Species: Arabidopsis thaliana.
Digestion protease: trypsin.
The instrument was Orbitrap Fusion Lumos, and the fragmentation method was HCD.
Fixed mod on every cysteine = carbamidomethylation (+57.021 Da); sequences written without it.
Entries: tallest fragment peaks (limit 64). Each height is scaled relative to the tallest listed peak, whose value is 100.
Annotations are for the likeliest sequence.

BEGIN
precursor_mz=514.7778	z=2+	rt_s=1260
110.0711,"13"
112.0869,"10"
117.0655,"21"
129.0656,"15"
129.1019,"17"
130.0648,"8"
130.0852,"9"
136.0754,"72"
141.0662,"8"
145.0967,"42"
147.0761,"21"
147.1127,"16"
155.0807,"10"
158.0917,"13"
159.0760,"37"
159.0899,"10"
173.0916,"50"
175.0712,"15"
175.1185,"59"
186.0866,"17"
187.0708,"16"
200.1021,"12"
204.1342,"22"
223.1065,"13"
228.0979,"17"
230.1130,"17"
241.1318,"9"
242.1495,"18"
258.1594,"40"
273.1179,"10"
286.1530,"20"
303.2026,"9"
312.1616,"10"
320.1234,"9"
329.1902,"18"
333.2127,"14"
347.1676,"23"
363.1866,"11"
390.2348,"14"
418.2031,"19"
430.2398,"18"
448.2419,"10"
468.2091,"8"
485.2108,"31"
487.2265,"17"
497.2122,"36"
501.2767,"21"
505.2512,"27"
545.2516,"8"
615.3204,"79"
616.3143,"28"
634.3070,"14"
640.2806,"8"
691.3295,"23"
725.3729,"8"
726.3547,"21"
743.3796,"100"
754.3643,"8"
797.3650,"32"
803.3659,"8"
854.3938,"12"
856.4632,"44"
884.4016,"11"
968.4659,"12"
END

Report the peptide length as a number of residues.
Residue count: 10.

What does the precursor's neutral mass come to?
Subtract 1.00728 from the m/z and multiply the result by 2: 1027.541 Da.

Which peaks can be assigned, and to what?
- y1 +R, 175.1185
- y3 +GP, 329.1902
- y4 +T, 430.2398
- y5 +A, 501.2767
- y6 +N, 615.3204
- y7 +Q, 743.3796
- y8 +I, 856.4632
- b2 +TA, 173.0916
- y1-NH3, 158.0917
- y7-H2O, 725.3729
- y7-NH3, 726.3547
- y7-H2O 2+, 363.1866
- b2-H2O, 155.0807
- a2, 145.0967
- ATG internal, 230.1130
- immonium R-NH3, 112.0869

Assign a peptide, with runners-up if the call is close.
TAIQNATGPR
Probability: 99%